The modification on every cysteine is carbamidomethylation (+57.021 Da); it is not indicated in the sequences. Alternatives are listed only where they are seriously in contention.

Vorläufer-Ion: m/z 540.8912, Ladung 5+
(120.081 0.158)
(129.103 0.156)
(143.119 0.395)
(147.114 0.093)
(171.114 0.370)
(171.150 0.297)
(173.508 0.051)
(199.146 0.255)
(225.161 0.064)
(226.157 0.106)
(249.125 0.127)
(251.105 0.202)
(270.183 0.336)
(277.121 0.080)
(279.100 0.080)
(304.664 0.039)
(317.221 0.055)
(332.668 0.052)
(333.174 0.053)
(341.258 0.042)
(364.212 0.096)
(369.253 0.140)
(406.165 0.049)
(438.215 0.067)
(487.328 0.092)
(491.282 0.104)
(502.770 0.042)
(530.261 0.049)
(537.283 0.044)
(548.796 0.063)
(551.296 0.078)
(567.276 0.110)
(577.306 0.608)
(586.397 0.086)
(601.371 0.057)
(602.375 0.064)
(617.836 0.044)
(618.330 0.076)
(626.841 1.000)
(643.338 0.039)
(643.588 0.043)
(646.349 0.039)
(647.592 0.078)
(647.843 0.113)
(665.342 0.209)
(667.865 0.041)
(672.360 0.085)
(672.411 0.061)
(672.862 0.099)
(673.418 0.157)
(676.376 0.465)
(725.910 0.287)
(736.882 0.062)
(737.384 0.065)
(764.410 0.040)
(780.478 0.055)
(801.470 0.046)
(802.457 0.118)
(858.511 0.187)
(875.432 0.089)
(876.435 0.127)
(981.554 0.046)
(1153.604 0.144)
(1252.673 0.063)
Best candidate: INKYESSPSHIELVVTEKEEAVAK [60%]; or something unlisted [40%]
Fragment matches: 129.10 y1-H2O, 147.11 y1, 317.22 y3, 502.77 y9++, 537.28 parent-H2O^5, 646.35 y6

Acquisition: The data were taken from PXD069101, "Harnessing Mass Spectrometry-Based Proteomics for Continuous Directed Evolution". This one is from Saccharomyces cerevisiae. Sample conditions: method: nano C18 LC, Orbitrap Fusion DDA, label-free. For digestion, trypsin was used. Fragmentation method: HCD.